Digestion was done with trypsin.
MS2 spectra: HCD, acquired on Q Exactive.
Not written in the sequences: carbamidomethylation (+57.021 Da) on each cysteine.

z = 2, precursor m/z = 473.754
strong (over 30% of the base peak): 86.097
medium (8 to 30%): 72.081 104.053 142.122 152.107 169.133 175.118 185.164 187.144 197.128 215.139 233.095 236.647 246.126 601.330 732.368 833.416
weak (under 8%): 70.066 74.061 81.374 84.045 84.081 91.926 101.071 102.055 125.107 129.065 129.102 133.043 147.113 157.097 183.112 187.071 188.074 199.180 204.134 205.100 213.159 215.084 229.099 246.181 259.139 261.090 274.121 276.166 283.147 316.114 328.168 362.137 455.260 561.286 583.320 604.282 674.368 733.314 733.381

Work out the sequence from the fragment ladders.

The 2+ precursor ion, m/z 473.754, has neutral mass 945.493 Da.

From a start of water plus a proton (19.018), the y ions read from the C-terminal end:
y1 175.118: +156.100 = R
y2 276.166: +101.048 = T
y 601.330: +325.164 = a stretch that the mass alone does not identify
y 732.368: +131.038 = M
y 833.416: +101.048 = T
What remains between the final y ion and the whole peptide (MH+)? 113.08 = L/I

Reading, N- to C-terminus: LTM(325.164 Da)TR (unresolved stretches are given as masses). L = Leu or Ile.

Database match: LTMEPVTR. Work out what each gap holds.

- EPV: calculated 325.164, observed 325.164
The peptide's calculated mass is 945.495 Da.

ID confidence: very strong, 99%
Annotation: y1 (175.118); y2 (276.166); y4++ (236.647); y5 (601.330); y6 (732.368); y7 (833.416); b2 (215.139); y2-NH3 (259.139); y4-NH3 (455.260); y5-H2O (583.320); b2-H2O (197.128); b3-H2O (328.168); a2 (187.144); int(TM-CO) (205.100); int(TM-H2O) (215.084); int(TM) (233.095); int(ME) (261.090); int(TME) (362.137); imm(P) (70.066); imm(V) (72.081); imm(T) (74.061); imm(E-H2O) (84.045); imm(L/I) (86.097); imm(E) (102.055); imm(M) (104.053)